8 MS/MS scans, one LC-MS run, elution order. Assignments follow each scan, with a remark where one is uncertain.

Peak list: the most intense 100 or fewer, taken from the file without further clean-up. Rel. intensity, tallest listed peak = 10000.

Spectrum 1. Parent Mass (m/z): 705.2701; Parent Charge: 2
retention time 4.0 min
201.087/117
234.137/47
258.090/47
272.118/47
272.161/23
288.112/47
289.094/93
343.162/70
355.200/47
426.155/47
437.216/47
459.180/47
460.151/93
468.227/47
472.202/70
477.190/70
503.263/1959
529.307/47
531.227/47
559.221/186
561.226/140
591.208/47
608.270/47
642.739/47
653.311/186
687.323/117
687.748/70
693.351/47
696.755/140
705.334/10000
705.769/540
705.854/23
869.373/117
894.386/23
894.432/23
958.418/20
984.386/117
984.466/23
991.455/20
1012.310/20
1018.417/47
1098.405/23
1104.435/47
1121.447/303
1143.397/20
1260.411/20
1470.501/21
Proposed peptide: C(cam)QHDNEQYC(cam)R
How sure: 90%
Calculated mass: 1408.5248 Da; Residues whose order the peaks leave open: C1-Q2, D4-R10
Identified fragments:
b2 289.09
b3 426.16
y8++ 561.23
precursor-NH3++ 696.76
y7 984.39
y8 1121.45

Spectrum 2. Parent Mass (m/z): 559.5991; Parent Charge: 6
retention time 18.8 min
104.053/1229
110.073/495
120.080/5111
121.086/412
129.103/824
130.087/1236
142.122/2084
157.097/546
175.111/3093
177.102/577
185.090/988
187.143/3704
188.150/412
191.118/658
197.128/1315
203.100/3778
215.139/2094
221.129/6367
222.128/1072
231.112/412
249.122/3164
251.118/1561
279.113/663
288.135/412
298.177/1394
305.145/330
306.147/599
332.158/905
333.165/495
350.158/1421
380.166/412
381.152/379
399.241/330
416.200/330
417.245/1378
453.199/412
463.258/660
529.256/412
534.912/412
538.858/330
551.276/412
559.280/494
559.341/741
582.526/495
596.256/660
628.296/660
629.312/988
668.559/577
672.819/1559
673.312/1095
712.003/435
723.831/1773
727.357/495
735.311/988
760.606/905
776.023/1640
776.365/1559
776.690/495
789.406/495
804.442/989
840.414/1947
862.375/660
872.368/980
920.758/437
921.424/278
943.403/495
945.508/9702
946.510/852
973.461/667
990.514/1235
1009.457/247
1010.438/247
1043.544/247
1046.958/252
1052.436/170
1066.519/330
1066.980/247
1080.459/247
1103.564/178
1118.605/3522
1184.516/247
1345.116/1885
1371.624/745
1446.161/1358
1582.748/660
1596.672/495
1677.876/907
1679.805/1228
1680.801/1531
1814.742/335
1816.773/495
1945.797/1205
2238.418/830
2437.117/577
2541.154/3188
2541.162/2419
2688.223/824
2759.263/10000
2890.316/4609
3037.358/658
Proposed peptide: ITTFMAFSQGHWEHPEQAHGDKREDLER
How sure: 99%
Calculated mass: 3351.5480 Da; Residues whose order the peaks leave open: I1-T2, S8-Q9, G10-H11, E13-H14, Q17-D21, K22-D25, L26-R28
Identified fragments:
imm M 104.05
imm H 110.07
imm F 120.08
int. TT-H2O 185.09
a2 187.14
b2-H2O 197.13
int. TT 203.10
b2 215.14
int. TF-CO 221.13
int. TF-H2O 231.11
int. TF 249.12
int. FM 279.11
b3-H2O 298.18
int. TFM 380.17
int. AHGD 381.15
y3-H2O 399.24
y3 417.25
b4 463.26
y12++ 727.36
y19+++ 776.02
y14++ 840.41
y7 945.51
y7 13C 946.51
y16++ 973.46
y17++ 1066.52
y23-NH3++ 1371.62
y13 1582.75
y14 1679.81
y14 13C 1680.80
y20-NH3 2437.12
y21 2541.16
y22 2688.22
y23 2759.26
y24 2890.32
y25 3037.36

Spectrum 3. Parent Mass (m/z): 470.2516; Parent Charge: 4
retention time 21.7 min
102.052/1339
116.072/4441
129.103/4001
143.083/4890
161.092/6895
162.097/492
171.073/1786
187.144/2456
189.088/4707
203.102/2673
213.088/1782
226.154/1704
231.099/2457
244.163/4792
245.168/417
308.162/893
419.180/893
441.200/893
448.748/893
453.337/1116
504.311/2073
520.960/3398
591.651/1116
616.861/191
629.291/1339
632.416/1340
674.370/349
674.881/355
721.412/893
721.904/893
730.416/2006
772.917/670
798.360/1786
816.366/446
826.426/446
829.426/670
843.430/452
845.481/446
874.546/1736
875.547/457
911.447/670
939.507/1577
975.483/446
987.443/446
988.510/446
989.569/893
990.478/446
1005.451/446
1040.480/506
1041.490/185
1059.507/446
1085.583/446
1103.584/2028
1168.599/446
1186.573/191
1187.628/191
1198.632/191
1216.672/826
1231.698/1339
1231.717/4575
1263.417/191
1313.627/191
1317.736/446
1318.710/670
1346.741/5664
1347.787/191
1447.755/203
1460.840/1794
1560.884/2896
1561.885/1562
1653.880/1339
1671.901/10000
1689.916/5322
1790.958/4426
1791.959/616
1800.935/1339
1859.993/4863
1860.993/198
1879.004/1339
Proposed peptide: STETIDNKDIEKFIPK
How sure: 99%
Calculated mass: 1876.9782 Da; Residues whose order the peaks leave open: N7-K8, I10-E11, F13-I14, P15-K16
Identified fragments:
y1-H2O 129.10
a2 161.09
a2 13C 162.10
b2-H2O 171.07
b2 189.09
int. TE-CO 203.10
int. TE-H2O 213.09
y2-H2O 226.15
int. TE 231.10
y2 244.16
y2 13C 245.17
b4 419.18
y4 504.31
y13+++ 520.96
b6-H2O 629.29
y5 632.42
y12-H2O++ 721.41
y12-NH3++ 721.90
y12++ 730.42
y7 874.55
y7 13C 875.55
precursor++ 939.51
b9-NH3 987.44
y8 989.57
y10 1231.70
y11 1346.74
y13 1560.88
y13 13C 1561.89
y14-H2O 1671.90
y14 1689.92
y15 1790.96
y15 13C 1791.96

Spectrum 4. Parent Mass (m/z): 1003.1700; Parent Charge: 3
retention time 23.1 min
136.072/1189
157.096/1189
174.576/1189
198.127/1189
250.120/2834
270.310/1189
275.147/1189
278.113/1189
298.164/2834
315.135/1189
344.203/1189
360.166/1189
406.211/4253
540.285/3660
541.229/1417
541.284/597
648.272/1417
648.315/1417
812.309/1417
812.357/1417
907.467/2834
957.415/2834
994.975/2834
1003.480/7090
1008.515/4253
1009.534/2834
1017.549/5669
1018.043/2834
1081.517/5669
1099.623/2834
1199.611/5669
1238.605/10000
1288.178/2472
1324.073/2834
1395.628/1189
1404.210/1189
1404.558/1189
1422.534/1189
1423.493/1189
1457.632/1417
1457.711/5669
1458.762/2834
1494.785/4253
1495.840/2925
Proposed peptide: GVNYVDYYPQADKPYLITTSDDKTIK
How sure: 60%
Identified fragments:
b2 157.10
int. YVDY 541.23
y8 907.47
y9 1008.52
y13 1494.79

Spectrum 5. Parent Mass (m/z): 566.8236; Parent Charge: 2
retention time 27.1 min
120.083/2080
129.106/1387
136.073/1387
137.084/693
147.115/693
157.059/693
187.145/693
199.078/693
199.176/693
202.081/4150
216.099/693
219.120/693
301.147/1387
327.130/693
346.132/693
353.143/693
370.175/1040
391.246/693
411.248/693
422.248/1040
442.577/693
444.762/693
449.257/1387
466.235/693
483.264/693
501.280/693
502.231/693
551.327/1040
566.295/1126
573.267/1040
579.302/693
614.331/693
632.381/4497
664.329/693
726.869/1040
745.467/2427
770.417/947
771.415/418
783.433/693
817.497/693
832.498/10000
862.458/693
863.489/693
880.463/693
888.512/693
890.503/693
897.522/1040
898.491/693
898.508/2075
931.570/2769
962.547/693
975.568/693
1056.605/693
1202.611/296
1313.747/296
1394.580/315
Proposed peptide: SNVSIIQMLK
How sure: 99%
Calculated mass: 1131.6322 Da; Residues whose order the peaks leave open: S1-N2, I6-L9
Identified fragments:
y1 147.12
b2 202.08
b3 301.15
b4-H2O 370.18
b5-H2O 483.26
y5 632.38
y6 745.47
y7 832.50
y8 931.57

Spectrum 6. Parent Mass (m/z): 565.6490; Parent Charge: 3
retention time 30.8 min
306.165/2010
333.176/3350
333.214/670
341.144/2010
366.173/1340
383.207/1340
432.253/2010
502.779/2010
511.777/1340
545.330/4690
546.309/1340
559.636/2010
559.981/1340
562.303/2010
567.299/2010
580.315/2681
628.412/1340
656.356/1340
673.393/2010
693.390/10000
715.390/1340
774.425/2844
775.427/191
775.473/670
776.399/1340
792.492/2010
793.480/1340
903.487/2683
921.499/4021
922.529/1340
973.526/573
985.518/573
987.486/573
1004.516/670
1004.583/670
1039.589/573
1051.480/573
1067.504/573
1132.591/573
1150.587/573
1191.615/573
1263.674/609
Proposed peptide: DLHTLLVETQIVEGK
How sure: 99%
Calculated mass: 1693.9251 Da; Residues whose order the peaks leave open: D1-H3, T4-L5, E13-K15
Identified fragments:
y3 333.18
b3 366.17
y4 432.25
b9-H2O++ 502.78
b9++ 511.78
y5 545.33
precursor-H2O+++ 559.64
precursor-NH3+++ 559.98
b5-H2O 562.30
b10-NH3++ 567.30
b5 580.32
y6-NH3 656.36
y6 673.39
b6 693.39
y7 774.43
y7 13C 775.43
y8 903.49
b8 921.50
y9-NH3 985.52
b10-H2O 1132.59
b10 1150.59
b11 1263.67

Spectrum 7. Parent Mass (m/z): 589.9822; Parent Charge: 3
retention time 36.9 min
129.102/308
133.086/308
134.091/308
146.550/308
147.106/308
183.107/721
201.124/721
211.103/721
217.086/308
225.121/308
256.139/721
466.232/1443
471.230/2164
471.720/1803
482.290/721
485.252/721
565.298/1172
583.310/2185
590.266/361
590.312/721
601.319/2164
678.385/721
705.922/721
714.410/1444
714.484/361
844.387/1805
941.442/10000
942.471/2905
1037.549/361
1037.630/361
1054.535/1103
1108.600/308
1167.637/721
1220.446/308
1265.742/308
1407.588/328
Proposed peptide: EVVSSVLLPWYNSFK
How sure: 90%
Calculated mass: 1766.9243 Da; Residues whose order the peaks leave open: E1-V6, W10-K15
Identified fragments:
y1-H2O 129.10
a2 201.12
y7++ 471.23
b6-H2O 583.31
b6 601.32
b7 714.41
y6 844.39
y7 941.44
y8 1054.54
y9 1167.64

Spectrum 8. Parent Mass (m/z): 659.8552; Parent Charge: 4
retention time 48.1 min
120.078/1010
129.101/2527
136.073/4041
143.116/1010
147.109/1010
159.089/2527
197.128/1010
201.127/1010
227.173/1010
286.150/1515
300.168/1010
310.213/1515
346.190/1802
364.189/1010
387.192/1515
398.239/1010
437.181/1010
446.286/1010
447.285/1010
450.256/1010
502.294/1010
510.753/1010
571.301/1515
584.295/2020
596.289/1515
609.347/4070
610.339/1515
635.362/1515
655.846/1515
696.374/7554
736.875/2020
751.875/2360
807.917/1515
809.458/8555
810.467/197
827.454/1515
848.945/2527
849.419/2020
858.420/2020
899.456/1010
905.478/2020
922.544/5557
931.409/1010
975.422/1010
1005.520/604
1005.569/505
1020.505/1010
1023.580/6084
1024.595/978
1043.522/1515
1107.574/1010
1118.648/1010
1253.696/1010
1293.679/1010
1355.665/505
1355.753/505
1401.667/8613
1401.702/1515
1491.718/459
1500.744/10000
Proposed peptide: KVGAEKYEDFYAVLTLLSYWLK
How sure: 90%
Calculated mass: 2635.3938 Da; Residues whose order the peaks leave open: K1-E8, Y11-A12, L14-T15, Y19-K22
Identified fragments:
int. LSY 364.19
int. SYW 437.18
b9++ 510.75
b10++ 584.30
y4 609.35
y5 696.37
y6 809.46
y6 13C 810.47
b15-H2O++ 848.95
b8 905.48
y7 922.54
b9 1020.51
b12 1401.67
b13 1500.74

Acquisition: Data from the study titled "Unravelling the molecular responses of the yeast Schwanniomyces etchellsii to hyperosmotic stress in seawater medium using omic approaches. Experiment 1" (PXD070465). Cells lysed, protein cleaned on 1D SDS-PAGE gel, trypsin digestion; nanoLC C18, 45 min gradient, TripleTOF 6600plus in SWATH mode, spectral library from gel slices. Sample details: organism: Schwanniomyces etchellsii; strain: CECT 11406; material: yeast cells. Digest: trypsin. MS instrument: TripleTOF 6600+.